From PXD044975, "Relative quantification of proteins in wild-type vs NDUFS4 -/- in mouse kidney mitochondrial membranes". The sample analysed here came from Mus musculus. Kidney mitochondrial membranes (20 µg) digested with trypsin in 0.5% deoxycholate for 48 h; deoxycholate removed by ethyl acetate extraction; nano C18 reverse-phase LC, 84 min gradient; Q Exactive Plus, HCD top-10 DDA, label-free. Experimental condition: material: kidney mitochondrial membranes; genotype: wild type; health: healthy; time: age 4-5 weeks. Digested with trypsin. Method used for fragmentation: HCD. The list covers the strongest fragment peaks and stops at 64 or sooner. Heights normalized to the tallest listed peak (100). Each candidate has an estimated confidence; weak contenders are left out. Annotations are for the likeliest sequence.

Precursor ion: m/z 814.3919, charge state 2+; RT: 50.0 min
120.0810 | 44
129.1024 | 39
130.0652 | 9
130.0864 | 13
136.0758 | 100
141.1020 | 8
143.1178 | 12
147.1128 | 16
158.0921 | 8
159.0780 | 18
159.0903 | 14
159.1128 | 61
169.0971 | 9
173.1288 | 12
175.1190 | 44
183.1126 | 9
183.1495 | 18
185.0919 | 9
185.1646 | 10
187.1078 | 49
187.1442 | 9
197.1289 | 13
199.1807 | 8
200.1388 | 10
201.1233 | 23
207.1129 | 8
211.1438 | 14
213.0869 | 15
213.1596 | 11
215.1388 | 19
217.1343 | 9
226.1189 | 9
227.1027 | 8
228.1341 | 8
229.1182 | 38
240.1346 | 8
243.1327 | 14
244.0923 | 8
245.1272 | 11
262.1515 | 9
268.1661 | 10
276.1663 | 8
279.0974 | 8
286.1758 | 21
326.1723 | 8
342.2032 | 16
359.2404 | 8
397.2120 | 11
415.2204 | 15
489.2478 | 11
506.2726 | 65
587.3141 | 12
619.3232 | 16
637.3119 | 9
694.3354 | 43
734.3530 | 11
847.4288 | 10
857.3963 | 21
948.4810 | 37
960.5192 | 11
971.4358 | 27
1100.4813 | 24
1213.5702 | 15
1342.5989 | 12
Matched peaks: imm F at 120.0810; imm Y at 136.0758; y1-NH3 at 158.0921; a2 at 159.1128; b2-H2O at 169.0971; y1 at 175.1190; b2 at 187.1078; int VE-CO at 201.1233; int EL-CO at 215.1388; int VE at 229.1182; int EL at 243.1327; int EN at 244.0923; y2-NH3 at 245.1272; y2 at 262.1515; b3-H2O at 268.1661; b3 at 286.1758; int VEL at 342.2032; b4-H2O at 397.2120; b4 at 415.2204; y4-NH3 at 489.2478; y4 at 506.2726; y5 at 637.3119; y6 at 694.3354; y7 at 857.3963; y8 at 971.4358; y9 at 1100.4813; y10 at 1213.5702; y11 at 1342.5989
Proposed sequence: SVVELENYGMPFSR (0.99)
Formula: C72H110N18O23S
Matched intensity: 62%
Bonds covered: 11 of 13
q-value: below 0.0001
Source protein: Succinate dehydrogenase [ubiquinone] flavoprotein subunit, mitochondrial (Sdha, Q8K2B3)
Position in protein: 149-162
Organism: Mus musculus
Precursor neutral mass: 1626.769 Da
Order not shown by the fragments: S1-V2, P11-F12